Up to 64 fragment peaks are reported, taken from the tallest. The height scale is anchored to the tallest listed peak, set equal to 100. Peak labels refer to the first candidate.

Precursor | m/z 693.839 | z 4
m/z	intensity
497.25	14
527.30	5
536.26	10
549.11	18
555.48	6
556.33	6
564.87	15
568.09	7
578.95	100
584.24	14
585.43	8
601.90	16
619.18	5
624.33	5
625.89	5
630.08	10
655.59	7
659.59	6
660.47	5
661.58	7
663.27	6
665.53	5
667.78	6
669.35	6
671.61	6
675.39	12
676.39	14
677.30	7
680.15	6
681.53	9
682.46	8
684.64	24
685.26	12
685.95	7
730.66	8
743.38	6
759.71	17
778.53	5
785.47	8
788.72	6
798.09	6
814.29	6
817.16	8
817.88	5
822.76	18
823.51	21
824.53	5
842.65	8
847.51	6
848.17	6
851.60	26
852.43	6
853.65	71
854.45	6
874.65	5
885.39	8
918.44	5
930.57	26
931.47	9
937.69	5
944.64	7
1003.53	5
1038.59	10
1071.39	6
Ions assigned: [(497.25, "y4+"), (584.24, "y5+ +S"), (822.76, "y15++"), (549.11, "y15+++"), (851.60, "y16++ +G"), (630.08, "y17+++ +W"), (853.65, "y23+++"), (885.39, "b8+"), (1071.39, "b9+ +W"), (536.26, "b9++"), (564.87, "b10++ +G"), (1038.59, "b19++"), (730.66, "b20+++ +L")]
Proposed peptide: TITRPNDSWGPNDGSDKYALSPPQR
Match probability: 99%
Modifications: none | Molecular formula: C119H182N36O41 | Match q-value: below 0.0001 | Neutral mass: 2771.327 Da

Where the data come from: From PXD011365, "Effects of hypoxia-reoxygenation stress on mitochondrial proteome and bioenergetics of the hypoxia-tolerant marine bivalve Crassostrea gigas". The sample material stems from Magallana gigas. Proteins were cut into peptides with trypsin. Fragment m/z values are accurate only to about 0.5.